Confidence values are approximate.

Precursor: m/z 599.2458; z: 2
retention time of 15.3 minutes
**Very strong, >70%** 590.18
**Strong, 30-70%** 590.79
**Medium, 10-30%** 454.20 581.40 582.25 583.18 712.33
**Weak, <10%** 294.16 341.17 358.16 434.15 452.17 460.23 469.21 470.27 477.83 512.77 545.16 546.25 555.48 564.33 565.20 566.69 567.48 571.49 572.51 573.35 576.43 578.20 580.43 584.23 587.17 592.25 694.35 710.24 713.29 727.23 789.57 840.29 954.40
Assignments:
- 294.16: y2
- 341.17: b3-NH3
- 358.16: b3
- 454.20: y3
- 477.83: y7 2+
- 583.18: y4
- 584.23: y4 isotope
- 590.18: prec-H2O 2+
- 694.35: y5-H2O
- 712.33: y5
- 713.29: y5 isotope
- 727.23: b6-NH3
- 840.29: y6
- 954.40: y7
Top hit: QDNQEEC[Carbamidomethyl]FK
Certainty: 99%
Precursor error: +0.2 ppm
Explained intensity: 51%
Cleavages seen: 6 of 8
Observed mass: 1196.477 Da
Order taken from the database: Q1-D2, F8-K9

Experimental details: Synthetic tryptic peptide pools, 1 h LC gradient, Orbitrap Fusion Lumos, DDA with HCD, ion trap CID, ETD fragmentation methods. Sample conditions: run type: standard; material: synthetic tryptic peptide pool. The data were collected using CID fragmentation. The fragment scans are low resolution (about ±0.5 m/z). No biological sample was used; the peptides were synthesised.